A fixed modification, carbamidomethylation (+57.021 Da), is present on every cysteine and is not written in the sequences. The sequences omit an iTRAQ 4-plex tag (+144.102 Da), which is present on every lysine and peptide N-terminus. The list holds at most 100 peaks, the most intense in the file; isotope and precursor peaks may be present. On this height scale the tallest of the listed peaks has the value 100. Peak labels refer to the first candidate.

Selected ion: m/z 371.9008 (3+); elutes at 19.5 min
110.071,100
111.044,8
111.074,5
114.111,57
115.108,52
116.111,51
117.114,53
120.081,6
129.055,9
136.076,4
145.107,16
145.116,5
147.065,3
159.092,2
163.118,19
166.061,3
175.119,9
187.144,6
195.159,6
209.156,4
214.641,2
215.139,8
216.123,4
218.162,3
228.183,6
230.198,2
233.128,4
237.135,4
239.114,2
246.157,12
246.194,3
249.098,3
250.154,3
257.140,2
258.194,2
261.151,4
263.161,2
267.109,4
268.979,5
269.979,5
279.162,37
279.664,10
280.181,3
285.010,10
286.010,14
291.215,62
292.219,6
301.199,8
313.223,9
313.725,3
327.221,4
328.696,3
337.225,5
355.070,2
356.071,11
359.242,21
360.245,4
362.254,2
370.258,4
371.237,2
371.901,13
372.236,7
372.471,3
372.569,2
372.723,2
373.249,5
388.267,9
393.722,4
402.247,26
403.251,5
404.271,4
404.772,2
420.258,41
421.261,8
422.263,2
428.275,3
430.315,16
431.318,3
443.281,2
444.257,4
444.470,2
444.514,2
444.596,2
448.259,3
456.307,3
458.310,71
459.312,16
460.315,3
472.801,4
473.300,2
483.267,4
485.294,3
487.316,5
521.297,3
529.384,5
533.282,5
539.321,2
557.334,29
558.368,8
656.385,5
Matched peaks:
- H immonium, 110.071
- H immonium isotope, 111.074
- reporter, 114.111
- reporter, 115.108
- reporter, 116.111
- reporter, 117.114
- intact tag, 145.107
- a1+, 218.162
- internal-VH, 237.135
- internal-HE-CO, 239.114
- b1+, 246.157
- internal-HE-H2O, 249.098
- internal-HE, 267.109
- y3++, 279.162
- y3++ isotope, 279.664
- y1+, 291.215
- y1+ isotope, 292.219
- y4++, 328.696
- b2+, 359.242
- b2+ isotope, 360.245
- parent+++, 371.901
- parent+++ isotope, 372.236
- parent+++ 2nd isotope, 372.569
- y2-H2O+, 402.247
- y2-H2O+ isotope, 403.251
- y2+, 420.258
- y2+ isotope, 421.261
- y2+ 2nd isotope, 422.263
- a3+, 430.315
- a3+ isotope, 431.318
- b3+, 458.310
- b3+ isotope, 459.312
- b3+ 2nd isotope, 460.315
- y4+, 656.385
Leading candidate: TLVVHEK
Reliability: 99%
Elemental formula: C45[13C]6H88N12[15N]2O13
Intensity explained: 68%
Bond coverage: 6 of 6
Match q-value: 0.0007
Source protein: Superoxide dismutase [Cu-Zn] (SOD1, P00441)
Protein positions: 117-123
Residues whose order the peaks leave open: none

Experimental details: This one is from Homo sapiens. Proteolytic enzyme: trypsin. Data acquired on LTQ Orbitrap Velos.